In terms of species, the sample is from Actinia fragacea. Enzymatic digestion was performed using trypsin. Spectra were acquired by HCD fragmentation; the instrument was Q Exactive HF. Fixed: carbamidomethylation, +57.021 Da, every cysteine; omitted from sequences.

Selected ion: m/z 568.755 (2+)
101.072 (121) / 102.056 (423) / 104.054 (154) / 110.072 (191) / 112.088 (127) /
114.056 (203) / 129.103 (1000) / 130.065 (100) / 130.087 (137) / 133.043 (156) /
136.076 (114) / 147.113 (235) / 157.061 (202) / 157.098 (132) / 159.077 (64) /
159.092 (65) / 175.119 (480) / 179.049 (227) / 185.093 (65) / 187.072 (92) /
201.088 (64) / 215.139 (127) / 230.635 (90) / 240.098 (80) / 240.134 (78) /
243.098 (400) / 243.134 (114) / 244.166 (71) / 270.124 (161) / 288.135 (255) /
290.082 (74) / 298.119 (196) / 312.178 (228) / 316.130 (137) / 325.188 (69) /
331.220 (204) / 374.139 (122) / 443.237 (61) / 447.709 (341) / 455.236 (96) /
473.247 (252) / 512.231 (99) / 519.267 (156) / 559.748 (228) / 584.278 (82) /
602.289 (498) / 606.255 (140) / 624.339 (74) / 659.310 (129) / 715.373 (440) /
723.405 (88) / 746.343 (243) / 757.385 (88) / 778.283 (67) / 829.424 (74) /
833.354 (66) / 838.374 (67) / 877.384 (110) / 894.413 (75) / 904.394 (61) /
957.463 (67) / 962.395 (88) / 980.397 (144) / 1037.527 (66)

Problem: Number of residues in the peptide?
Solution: 9 residues long.

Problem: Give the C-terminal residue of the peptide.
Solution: The residue is arginine (R).

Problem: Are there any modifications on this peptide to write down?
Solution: Yes, namely acetylation on the N-terminus.

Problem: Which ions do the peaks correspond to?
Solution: 175.12 y1; 331.22 y2; 894.41 y7; 447.71 y7++; 512.23 y8++; 114.06 b1; 243.10 b2; 374.14 b3; 962.40 b8; 443.24 y3-NH3; 659.31 y5-NH3; 746.34 y6-NH3; 877.38 y7-NH3; 559.75 precursor-H2O++; 102.06 imm(E); 104.05 imm(M); 112.09 imm(R-NH3)

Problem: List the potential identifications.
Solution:
  [Acetyl]-AEMSSEERR	confident, 99%

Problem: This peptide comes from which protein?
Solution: Glycine-rich RNA-binding protein 10-like (LOC116292892, A0A6P8HU01, Actinia tenebrosa), residues 2 to 10.